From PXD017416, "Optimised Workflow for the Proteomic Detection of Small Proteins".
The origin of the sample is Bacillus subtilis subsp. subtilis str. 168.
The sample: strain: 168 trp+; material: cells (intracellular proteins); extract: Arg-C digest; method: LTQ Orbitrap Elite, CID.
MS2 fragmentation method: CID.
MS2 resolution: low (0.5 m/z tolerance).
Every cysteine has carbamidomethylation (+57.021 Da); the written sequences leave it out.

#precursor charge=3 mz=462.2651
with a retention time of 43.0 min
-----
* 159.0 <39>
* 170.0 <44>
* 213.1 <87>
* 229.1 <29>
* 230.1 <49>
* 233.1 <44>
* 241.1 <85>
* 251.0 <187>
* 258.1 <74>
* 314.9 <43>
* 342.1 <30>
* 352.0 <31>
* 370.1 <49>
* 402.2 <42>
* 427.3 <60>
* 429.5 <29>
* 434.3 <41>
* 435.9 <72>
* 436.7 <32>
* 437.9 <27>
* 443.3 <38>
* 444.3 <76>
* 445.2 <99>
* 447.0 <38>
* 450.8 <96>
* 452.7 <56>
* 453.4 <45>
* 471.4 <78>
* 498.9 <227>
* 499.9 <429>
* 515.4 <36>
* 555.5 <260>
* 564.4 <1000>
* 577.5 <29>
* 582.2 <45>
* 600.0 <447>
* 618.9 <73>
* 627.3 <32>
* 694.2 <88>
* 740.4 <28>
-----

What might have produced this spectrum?
WAEGALELIKVR, probability 99%

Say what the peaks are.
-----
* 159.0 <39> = unknown
* 170.0 <44> = unknown
* 213.1 <87> = unknown
* 229.1 <29> = unknown
* 230.1 <49> = a(2)
* 233.1 <44> = unknown
* 241.1 <85> = b(2)-NH3
* 251.0 <187> = unknown
* 258.1 <74> = b(2)
* 314.9 <43> = unknown
* 342.1 <30> = unknown
* 352.0 <31> = unknown
* 370.1 <49> = unknown
* 402.2 <42> = y(3)
* 427.3 <60> = unknown
* 429.5 <29> = unknown
* 434.3 <41> = unknown
* 435.9 <72> = unknown
* 436.7 <32> = unknown
* 437.9 <27> = unknown
* 443.3 <38> = unknown
* 444.3 <76> = b(4)
* 445.2 <99> = unknown
* 447.0 <38> = unknown
* 450.8 <96> = unknown
* 452.7 <56> = unknown
* 453.4 <45> = unknown
* 471.4 <78> = y(8) 2+
* 498.9 <227> = unknown
* 499.9 <429> = y(9) 2+
* 515.4 <36> = unknown
* 555.5 <260> = y(10)-H2O 2+
* 564.4 <1000> = y(10) 2+
* 577.5 <29> = unknown
* 582.2 <45> = unknown
* 600.0 <447> = y(11) 2+
* 618.9 <73> = unknown
* 627.3 <32> = unknown
* 694.2 <88> = unknown
* 740.4 <28> = unknown
-----